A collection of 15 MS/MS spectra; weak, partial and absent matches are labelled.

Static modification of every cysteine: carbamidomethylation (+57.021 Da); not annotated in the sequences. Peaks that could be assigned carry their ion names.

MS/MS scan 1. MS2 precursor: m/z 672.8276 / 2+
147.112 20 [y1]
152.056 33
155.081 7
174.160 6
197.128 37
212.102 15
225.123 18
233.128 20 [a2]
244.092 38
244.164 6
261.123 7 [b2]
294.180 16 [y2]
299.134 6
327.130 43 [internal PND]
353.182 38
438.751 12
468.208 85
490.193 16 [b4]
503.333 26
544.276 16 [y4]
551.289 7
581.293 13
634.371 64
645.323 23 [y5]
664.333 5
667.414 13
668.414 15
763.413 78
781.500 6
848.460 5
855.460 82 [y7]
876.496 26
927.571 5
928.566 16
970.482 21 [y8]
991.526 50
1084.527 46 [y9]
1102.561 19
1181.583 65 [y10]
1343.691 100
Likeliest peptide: YPNDPITSYFK, probability 99%
Modifications: none | Calculated monoisotopic mass: 1343.6398 Da | Mass error: +0.7 ppm | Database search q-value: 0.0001

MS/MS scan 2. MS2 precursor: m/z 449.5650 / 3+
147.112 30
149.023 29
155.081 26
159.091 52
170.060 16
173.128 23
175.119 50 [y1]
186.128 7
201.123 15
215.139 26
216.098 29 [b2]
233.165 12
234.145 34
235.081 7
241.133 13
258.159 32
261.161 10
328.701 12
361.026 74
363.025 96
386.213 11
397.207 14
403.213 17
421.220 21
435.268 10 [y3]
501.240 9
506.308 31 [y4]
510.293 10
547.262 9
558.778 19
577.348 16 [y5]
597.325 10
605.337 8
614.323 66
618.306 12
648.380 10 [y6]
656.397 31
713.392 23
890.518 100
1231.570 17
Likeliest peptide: SQPGGASNAAAFIR, probability 90%
Modifications: none | Calculated monoisotopic mass: 1345.6739 Da | Mass error: -0.5 ppm | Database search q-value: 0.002

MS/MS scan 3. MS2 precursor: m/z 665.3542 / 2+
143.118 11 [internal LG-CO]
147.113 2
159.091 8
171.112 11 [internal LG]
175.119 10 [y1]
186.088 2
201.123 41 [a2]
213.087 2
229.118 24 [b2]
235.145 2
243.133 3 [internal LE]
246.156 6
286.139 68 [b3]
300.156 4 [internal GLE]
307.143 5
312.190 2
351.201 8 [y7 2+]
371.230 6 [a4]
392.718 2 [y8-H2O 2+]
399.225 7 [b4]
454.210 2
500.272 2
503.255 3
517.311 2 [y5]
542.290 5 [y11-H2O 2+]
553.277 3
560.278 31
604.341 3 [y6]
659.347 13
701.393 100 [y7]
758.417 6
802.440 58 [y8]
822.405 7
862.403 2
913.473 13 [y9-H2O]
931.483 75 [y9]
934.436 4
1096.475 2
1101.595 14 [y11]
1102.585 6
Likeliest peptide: DLGLETPSSAAIR, probability 99%
Modifications: none | Calculated monoisotopic mass: 1328.6936 Da | Mass error: +0.2 ppm | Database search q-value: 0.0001

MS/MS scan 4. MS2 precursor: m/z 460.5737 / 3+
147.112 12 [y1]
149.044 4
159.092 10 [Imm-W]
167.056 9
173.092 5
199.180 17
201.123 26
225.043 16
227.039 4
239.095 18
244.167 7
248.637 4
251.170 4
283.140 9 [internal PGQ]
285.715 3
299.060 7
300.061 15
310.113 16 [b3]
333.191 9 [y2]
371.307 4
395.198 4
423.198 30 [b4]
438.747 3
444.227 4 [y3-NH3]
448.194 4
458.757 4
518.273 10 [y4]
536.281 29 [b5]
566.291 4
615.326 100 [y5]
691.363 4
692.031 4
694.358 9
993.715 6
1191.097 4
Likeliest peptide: DGHLIQTPGQWK, probability 99%
Modifications: none | Calculated monoisotopic mass: 1378.6993 Da | Mass error: -0.1 ppm | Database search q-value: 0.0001

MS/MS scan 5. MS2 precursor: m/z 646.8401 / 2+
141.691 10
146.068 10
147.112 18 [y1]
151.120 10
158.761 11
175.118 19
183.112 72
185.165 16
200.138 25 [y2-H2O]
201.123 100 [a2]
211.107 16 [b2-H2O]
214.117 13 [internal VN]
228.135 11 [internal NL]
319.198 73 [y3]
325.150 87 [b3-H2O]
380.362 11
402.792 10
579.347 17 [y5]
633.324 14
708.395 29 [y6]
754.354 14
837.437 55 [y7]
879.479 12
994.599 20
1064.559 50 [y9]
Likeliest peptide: EVNLEEFITAK, probability 99%
Modifications: none | Calculated monoisotopic mass: 1291.6660 Da | Mass error: -0.3 ppm | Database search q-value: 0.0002

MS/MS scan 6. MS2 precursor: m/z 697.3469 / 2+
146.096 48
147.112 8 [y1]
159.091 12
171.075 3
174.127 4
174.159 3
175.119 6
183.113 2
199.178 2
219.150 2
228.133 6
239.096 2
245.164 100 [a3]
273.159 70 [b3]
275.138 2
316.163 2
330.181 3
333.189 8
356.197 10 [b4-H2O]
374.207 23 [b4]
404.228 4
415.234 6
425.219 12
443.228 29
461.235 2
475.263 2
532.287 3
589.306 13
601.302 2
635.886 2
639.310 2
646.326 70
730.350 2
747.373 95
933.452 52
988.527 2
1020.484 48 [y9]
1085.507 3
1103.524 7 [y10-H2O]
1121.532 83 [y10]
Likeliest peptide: KGSTEQSTTEPTK, probability 25%

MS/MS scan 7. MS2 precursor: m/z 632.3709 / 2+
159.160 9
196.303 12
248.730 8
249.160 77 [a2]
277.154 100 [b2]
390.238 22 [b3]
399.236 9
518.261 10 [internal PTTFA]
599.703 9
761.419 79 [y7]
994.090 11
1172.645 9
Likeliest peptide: YLLIPTTFAPK, probability 90%
Modifications: none | Calculated monoisotopic mass: 1262.7275 Da | Mass error: -0.2 ppm | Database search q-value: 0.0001

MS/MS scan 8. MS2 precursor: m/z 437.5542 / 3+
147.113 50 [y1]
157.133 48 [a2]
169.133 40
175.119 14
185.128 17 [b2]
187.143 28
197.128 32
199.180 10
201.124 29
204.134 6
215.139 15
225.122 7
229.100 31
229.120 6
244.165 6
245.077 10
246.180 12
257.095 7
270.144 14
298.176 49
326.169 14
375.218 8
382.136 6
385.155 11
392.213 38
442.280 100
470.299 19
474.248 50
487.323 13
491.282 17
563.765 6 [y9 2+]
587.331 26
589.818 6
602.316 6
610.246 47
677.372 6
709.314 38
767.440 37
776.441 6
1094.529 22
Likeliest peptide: ALEDLANHWNK, probability 60%

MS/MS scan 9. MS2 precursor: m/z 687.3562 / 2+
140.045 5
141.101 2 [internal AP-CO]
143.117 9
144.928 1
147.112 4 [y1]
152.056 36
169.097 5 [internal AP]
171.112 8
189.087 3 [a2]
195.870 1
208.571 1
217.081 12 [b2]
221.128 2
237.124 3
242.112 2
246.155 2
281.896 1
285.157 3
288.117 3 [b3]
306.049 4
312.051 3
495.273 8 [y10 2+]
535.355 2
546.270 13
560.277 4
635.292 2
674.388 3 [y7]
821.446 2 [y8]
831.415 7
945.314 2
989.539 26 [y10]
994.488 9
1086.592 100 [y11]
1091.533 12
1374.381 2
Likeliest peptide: SEAPPAFGQSGVVK, probability 90%
Modifications: none | Calculated monoisotopic mass: 1372.6987 Da | Mass error: -0.6 ppm | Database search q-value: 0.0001

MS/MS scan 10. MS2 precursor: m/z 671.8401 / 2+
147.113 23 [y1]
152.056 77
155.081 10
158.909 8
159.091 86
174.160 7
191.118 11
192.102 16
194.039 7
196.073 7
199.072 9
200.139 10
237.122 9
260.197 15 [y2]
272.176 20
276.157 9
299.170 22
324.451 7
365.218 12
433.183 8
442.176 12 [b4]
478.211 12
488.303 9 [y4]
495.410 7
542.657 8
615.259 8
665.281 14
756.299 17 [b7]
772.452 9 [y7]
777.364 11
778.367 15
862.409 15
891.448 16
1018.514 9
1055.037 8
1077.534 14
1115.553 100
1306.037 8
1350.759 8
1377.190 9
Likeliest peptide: [Gln->pyro-Glu]-QLGCENAVEVIK, probability 90%
Modifications: cyclisation to pyroglutamate on the N-terminus | Calculated monoisotopic mass: 1341.6599 Da | Mass error: +4.3 ppm | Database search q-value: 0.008

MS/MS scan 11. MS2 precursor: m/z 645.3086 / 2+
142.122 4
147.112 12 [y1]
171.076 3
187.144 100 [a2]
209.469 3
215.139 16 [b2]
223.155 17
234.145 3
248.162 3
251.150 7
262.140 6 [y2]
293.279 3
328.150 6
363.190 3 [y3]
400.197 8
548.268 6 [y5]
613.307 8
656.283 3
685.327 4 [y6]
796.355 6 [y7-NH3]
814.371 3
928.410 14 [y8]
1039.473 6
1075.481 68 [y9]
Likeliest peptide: TIFDQHQGTDK, probability 99%
Modifications: none | Calculated monoisotopic mass: 1288.6048 Da | Mass error: -1.7 ppm | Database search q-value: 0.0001

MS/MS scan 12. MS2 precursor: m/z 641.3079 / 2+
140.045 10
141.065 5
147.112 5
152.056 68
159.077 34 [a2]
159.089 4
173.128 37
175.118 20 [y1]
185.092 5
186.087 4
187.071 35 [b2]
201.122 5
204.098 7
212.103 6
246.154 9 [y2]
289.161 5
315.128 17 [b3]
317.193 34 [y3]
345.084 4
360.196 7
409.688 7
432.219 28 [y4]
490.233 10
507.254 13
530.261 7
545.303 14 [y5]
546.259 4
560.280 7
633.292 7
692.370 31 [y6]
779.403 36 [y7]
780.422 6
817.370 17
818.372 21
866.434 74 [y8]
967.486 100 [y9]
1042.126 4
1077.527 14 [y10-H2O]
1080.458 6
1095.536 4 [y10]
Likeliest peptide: DAQTSSFLDAAR, probability 99%
Modifications: none | Calculated monoisotopic mass: 1280.5997 Da | Mass error: +1.2 ppm | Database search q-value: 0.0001

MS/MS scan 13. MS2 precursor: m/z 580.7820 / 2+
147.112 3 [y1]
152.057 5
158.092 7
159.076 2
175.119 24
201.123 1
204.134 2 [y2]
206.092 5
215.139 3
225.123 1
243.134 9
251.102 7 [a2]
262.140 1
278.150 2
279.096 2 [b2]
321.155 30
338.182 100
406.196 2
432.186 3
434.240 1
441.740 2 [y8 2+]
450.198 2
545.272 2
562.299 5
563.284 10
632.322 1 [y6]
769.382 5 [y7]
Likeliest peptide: YDLHEDLAGK, probability 90%
Modifications: none | Calculated monoisotopic mass: 1159.5510 Da | Mass error: -1.3 ppm | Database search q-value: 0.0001

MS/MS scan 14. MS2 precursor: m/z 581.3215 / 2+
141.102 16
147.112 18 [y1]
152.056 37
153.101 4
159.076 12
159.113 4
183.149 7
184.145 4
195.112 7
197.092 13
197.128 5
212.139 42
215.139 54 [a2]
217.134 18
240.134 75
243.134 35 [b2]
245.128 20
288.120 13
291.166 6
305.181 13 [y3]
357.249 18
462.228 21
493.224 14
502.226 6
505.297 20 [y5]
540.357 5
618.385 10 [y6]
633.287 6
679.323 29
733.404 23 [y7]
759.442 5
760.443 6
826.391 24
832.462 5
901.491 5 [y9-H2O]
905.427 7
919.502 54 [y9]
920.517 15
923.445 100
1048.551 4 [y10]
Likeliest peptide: LESVDISIGTK, probability 99%
Modifications: none | Calculated monoisotopic mass: 1160.6289 Da | Mass error: -0.4 ppm | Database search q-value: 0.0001

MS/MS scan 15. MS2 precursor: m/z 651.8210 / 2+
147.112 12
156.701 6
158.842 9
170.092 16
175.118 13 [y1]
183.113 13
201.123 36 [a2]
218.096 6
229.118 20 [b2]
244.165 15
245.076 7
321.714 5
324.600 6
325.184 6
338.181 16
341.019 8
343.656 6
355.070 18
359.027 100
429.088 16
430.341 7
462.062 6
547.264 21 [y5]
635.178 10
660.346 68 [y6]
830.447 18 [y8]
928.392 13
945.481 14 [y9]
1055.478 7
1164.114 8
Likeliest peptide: LDEDGIISPGMR, probability 99%
Modifications: none | Calculated monoisotopic mass: 1301.6286 Da | Mass error: -0.8 ppm | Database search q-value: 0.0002

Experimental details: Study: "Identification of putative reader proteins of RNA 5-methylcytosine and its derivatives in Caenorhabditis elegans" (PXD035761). The sample was obtained from Caenorhabditis elegans. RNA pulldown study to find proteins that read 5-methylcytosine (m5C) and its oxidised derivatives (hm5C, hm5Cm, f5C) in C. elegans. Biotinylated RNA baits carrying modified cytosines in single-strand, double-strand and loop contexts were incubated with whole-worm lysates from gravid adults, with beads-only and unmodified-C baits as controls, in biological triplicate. Cleaved with trypsin. What were the spectra measured on? Q Exactive. The peak lists were processed by MaxQuant, which moves fragments of known charge to their 1+ m/z.